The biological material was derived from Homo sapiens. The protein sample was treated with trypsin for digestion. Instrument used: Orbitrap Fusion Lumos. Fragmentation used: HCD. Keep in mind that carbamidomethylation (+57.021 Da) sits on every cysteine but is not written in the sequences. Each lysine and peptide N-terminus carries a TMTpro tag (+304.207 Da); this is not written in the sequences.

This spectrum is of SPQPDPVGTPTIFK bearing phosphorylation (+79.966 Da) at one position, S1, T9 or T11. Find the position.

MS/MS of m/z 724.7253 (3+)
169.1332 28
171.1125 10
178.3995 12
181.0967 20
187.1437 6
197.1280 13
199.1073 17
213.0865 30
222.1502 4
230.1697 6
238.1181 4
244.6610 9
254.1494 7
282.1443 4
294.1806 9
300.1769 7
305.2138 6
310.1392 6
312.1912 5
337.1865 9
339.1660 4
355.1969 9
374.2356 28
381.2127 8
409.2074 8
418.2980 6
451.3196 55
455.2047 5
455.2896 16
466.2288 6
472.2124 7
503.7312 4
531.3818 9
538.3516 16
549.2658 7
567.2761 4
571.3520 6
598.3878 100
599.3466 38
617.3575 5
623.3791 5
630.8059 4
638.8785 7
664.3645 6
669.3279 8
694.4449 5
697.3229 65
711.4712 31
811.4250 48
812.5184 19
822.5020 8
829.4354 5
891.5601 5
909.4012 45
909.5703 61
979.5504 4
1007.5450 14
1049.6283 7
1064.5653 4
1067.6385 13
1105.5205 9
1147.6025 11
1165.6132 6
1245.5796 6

S1 fits b3 at 697.3229, b5 at 909.4012 and y7 at 1067.6385; the alternative, T9, fails to. The evidence from b3 at 697.3229, b5 at 909.4012 and y5 at 909.5703 fits S1 and not T11. The peptide is S(+79.97)PQPDPVGTPTIFK, with the modification on S1.

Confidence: 99%
Peak assignments: 169.1332 internal PV-CO, 171.1125 internal TP-CO, 181.0967 internal TP-H2O, 197.1280 internal PV, 199.1073 internal TP, 213.0865 internal PD, 254.1494 internal PVG, 294.1806 internal PTI-H2O, 305.2138 tag ion, 310.1392 internal PDP, 312.1912 internal PTI, 355.1969 internal PVGT, 409.2074 internal PDPV, 451.3196 y1, 455.2896 y5++, 466.2288 internal PDPVG, 472.2124 b1, 567.2761 internal PDPVGT, 598.3878 y2, 599.3466 b3-H3PO4, 623.3791 y9-H2O++, 669.3279 a3, 694.4449 y3-NH3, 697.3229 b3, 711.4712 y3, 811.4250 b5-H3PO4, 812.5184 y4, 891.5601 y5-H2O, 909.4012 b5, 909.5703 y5, 1007.5450 b7-H3PO4, 1049.6283 y7-H2O, 1064.5653 b8-H3PO4, 1067.6385 y7, 1105.5205 b7, 1165.6132 b9-H3PO4, 1245.5796 b9-H2O